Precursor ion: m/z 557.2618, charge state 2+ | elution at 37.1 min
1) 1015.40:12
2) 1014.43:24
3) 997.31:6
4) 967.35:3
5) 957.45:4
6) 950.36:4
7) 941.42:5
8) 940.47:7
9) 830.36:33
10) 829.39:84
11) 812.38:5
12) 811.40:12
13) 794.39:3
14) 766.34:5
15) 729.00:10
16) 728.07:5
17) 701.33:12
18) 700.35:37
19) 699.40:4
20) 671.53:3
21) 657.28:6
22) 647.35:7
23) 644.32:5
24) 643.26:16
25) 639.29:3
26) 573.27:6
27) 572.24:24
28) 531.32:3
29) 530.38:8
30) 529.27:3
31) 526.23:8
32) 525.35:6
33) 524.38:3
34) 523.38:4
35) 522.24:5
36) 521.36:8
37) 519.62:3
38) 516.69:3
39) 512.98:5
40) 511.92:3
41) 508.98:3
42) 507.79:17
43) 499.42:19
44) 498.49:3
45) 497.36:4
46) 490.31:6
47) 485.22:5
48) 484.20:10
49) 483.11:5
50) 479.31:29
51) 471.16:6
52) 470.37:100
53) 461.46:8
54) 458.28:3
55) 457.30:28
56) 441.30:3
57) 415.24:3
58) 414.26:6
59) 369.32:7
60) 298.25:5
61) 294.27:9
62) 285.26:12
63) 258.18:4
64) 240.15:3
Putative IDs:
1. VGQEGADYFK (prob. 99%)
Modifications: none | Chemical formula: C50H72N12O17 | Precursor mass error: -4.3 ppm | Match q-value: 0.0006 | Protein: Poly granule-associated protein (PP_5008, Q88D20) | Observed mass: 1112.509 Da | Order not shown by the fragments: none
Peak assignments:
285.26	b3
294.27	y2
414.26	b4
457.30	y3
458.28	y3+i
470.37	y8-H2O(2+)
479.31	y8(2+)
507.79	y9(2+)
572.24	y4
573.27	y4+i
639.29	b7-H2O
643.26	y5
644.32	y5+i
657.28	b7
700.35	y6
701.33	y6+i
811.40	y7-H2O
829.39	y7
830.36	y7+i
940.47	y8-NH3
941.42	y8-NH3+i
950.36	b9-NH3
957.45	y8
967.35	b9
1014.43	y9
1015.40	y9+i

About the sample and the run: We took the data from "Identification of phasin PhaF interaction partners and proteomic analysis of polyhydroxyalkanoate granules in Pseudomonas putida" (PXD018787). Source species: Pseudomonas putida KT2440. The sample: strain: KT2440; material: PHA granules; medium: M63 nitrogen-limited minimal medium with 15 mM sodium octanoate; time: 24 hours; extract: sucrose gradient granule isolation. Digestion enzyme: trypsin. Instrument: LTQ Orbitrap Velos; fragmentation: CID. Fragment masses are of low resolution, good to about 0.5 m/z.